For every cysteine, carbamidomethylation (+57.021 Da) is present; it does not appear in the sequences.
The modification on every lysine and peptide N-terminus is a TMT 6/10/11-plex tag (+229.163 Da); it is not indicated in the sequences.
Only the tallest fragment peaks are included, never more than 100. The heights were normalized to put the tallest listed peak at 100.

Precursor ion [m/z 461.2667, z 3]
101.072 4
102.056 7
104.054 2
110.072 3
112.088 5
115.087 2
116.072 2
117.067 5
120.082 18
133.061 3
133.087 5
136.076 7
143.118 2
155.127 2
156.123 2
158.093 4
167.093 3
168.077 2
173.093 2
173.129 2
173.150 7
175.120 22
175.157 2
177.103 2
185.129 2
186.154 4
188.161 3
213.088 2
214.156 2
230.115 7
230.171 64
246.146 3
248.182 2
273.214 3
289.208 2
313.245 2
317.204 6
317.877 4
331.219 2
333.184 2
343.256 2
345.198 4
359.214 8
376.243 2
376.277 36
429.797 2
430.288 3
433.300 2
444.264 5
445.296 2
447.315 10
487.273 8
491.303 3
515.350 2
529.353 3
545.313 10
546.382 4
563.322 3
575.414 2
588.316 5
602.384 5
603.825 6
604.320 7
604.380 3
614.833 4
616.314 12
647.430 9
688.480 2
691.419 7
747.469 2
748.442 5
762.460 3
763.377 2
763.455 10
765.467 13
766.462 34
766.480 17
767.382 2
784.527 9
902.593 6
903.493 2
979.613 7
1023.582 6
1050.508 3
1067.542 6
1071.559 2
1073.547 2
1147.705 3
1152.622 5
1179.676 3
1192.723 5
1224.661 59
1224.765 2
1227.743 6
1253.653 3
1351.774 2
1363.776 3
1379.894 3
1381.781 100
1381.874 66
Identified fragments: 175.12: y1 | 766.48: y4 | 1023.58: y6 | 359.21: b1 | 487.27: b2 | 616.31: b3 | 158.09: y1-NH3 | 515.35: y2-NH3 | 602.38: y3-NH3 | 331.22: a1 | 588.32: a3 | 1381.78: prec | 101.07: imm Q | 102.06: imm E | 112.09: imm R-NH3 | 120.08: imm F | 230.17: intact tag
Proposed sequence: EQEFSKR, 0.60; or something unlisted, 0.40

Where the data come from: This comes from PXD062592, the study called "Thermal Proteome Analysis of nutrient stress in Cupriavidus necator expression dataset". The sample comes from Cupriavidus necator H16. Recorded for this sample: strain: H16; material: cells. The sample was digested using trypsin. MS used: Q Exactive. Charge deconvolution was applied to those fragments whose charge was readable.